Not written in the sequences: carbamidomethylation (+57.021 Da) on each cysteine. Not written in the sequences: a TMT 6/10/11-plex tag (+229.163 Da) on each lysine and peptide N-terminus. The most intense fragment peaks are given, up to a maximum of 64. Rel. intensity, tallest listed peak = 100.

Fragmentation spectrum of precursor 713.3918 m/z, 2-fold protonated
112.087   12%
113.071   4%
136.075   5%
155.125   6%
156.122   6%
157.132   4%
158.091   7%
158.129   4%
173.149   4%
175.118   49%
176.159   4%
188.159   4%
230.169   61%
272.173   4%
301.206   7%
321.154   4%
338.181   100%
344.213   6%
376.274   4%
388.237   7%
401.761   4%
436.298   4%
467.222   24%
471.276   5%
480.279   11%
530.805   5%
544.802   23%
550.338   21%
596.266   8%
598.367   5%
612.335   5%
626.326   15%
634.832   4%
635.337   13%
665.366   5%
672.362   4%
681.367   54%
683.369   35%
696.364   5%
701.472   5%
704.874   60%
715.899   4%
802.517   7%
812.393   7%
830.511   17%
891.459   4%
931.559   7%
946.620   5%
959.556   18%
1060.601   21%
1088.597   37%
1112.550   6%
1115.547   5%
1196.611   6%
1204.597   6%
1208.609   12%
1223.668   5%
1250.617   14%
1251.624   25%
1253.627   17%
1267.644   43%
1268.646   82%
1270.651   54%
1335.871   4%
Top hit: NKEEEYR
Confidence in the match: almost certain
Molecular formula: C56[13C]8H102N14[15N]2O20
Mass error: +1.8 ppm
Bonds covered: 6 of 6
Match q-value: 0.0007
Protein match: Dynein regulatory complex subunit 4 (DRC4, Q7XJ96)
Observed mass: 1424.769 Da
Residues whose order the peaks leave open: none
Identified fragments: y1 175.118; y2 338.181; y3 467.222; y4 596.266; b1 344.213; b2 701.472; b3 830.511; b4 959.556; b4++ 480.279; b5 1088.597; b5++ 544.802; b6++ 626.326; y1-NH3 158.091; y2-NH3 321.154; b4-H2O++ 471.276; a3 802.517; a4 931.559; a5 1060.601; parent-NH3++ 704.874; imm(R-NH3) 112.087; imm(Y) 136.075; intact tag 230.169

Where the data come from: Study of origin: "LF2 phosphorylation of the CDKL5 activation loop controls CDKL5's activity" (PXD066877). In terms of species, the sample is from Chlamydomonas reinhardtii. Recorded for this sample: method: TMT 6-plex, Q Exactive Plus. Digestion enzyme: trypsin. Fragmentation: HCD.